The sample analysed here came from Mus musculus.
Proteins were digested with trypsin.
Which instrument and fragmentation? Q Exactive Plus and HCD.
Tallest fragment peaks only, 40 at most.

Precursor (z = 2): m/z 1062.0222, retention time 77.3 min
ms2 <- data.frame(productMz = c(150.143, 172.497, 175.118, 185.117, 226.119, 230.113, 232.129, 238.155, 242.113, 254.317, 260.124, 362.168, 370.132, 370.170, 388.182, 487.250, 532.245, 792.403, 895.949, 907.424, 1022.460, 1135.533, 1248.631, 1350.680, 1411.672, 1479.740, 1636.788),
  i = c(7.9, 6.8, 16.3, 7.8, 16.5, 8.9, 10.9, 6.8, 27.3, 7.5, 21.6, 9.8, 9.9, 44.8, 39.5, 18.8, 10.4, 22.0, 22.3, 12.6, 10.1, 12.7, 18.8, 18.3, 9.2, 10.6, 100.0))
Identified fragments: 175.118: y1 | 532.245: y4 | 792.403: y6 | 907.424: y7 | 1022.460: y8 | 1135.533: y9 | 1248.631: y10 | 1411.672: y11 | 1636.788: y13 | 260.124: b2 | 388.182: b3 | 487.250: b4 | 242.113: b2-H2O | 370.170: b3-H2O | 232.129: a2 | 226.119: int. PQ | 230.113: int. TQ
Peptide: (+57.02)-TTQVPQYILDDFIQNDR [75%]